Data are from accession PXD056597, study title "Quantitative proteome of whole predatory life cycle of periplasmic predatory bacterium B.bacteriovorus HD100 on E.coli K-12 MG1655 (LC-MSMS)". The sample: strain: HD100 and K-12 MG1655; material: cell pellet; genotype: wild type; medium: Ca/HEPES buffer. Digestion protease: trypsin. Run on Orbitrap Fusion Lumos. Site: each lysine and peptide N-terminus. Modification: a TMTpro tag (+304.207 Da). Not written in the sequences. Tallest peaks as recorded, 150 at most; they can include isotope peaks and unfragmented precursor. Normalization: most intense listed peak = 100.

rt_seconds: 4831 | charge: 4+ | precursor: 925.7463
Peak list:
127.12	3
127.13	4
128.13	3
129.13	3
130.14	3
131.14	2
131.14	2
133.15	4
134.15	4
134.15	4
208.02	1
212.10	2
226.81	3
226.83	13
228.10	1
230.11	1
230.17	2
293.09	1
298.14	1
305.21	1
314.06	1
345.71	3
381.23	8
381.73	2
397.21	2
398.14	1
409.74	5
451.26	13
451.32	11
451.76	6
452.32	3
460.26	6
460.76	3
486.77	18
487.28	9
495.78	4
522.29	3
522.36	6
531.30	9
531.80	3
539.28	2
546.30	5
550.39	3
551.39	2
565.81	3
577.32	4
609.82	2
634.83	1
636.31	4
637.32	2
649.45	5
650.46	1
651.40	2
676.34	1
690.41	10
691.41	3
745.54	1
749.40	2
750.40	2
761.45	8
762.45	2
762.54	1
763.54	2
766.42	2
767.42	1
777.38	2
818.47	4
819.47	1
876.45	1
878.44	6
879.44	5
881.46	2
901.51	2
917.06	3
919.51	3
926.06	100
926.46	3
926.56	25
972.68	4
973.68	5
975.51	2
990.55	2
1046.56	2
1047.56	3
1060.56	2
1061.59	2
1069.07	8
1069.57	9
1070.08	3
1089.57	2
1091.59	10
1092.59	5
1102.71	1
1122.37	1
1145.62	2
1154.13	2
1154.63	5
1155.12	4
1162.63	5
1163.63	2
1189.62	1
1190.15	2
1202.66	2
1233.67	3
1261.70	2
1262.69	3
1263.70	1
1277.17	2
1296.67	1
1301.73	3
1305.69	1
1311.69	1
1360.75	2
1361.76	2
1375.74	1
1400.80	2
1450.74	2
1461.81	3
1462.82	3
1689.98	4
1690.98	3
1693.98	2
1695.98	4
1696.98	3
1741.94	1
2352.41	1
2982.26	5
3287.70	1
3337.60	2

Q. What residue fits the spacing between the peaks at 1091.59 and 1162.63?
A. The match is alanine (A): gap 71.04, residue mass 71.04.

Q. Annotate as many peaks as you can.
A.
mz,ion
451.32,y1 +K
522.36,y2 +A
651.40,y3 +E
766.42,y4 +D
881.46,y5 +D
1091.59,y7 +PL
546.30,y7^2+
1162.63,y8 +A
1261.70,y9 +V
1360.75,y10 +V
1461.81,y11 +T
1069.07,y18^2+
1154.13,y20^2+ +GI
577.32,b4
690.41,b5 +L
761.45,b6 +A
818.47,b7 +G
919.51,b8 +T
990.55,b9 +A
1061.59,b10 +A
1450.74,b15
749.40,y4-17
1060.56,y18-17^2+
1311.69,y24-17^2+
901.51,b8-18
212.10,internal AGT-18
230.11,internal AGT
298.14,internal PAE
397.21,internal PAEV
539.28,internal PAEVAA
305.21,whole tag
127.12,reporter
127.13,reporter
128.13,reporter
129.13,reporter
130.14,reporter
131.14,reporter
131.14,reporter
133.15,reporter
134.15,reporter
134.15,reporter
452.32,y1 M+1
691.41,b5 M+1
750.40,y4-17 M+1
762.45,b6 M+1
767.42,y4 M+1
819.47,b7 M+1
1069.57,y18^2+ M+1
1070.08,y18^2+ M+2
1092.59,y7 M+1
1154.63,y20^2+ M+1
1155.12,y20^2+ M+2
1163.63,y8 M+1
1361.76,y10 M+1
1462.82,y11 M+1

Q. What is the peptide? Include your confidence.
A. AGSGLAGTAASSSAGIPAEVAAHTVVAPLDDEAK (confidence 99%)
Probable second peptide in the scan: ESDIEPLIVVK (2+), giving y2 550.39, b3 636.31, y3 649.45, y4 762.54, b5 878.44, y6 972.68